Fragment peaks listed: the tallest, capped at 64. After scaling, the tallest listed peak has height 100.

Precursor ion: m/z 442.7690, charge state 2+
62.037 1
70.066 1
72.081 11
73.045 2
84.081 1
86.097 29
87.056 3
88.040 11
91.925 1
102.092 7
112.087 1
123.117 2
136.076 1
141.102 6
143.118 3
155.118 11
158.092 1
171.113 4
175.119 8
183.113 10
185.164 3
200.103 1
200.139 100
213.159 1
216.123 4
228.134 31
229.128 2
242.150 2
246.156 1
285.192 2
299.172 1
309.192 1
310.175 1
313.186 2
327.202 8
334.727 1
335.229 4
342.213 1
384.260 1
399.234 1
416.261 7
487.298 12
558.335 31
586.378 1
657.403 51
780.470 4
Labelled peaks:
| m/z | ion |
|---|---|
| 175.119 | y1 +R |
| 246.156 | y2 +A |
| 416.261 | y4 +GL |
| 487.298 | y5 +A |
| 558.335 | y6 +A |
| 657.403 | y7 +V |
| 228.134 | b2 +NI |
| 327.202 | b3 +V |
| 158.092 | y1-NH3 |
| 229.128 | y2-NH3 |
| 342.213 | y3-NH3 |
| 399.234 | y4-NH3 |
| 309.192 | b3-H2O |
| 310.175 | b3-NH3 |
| 87.056 | a1 |
| 200.139 | a2 |
| 143.118 | int. VA-CO |
| 171.113 | int. VA |
| 185.164 | int. IV-CO |
| 200.103 | int. AAG |
| 213.159 | int. IV |
| 242.150 | int. VAA |
| 299.172 | int. VAAG |
| 313.186 | int. AAGL |
| 72.081 | imm. V |
| 86.097 | imm. L/I |
| 112.087 | imm. R-NH3 |
Proposed sequence: NIVAAGLAR
Probability: 99%
PTMs: none | Chemical formula: C38H69N13O11 | Matched intensity: 82% | Bond coverage: 6 of 8 | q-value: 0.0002 | Order not shown by the fragments: N1-I2, G6-L7

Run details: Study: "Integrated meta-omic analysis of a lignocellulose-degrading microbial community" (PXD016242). For digestion, trypsin was used. The peptide ions were fragmented by HCD; the mass spectrometer was Q Exactive.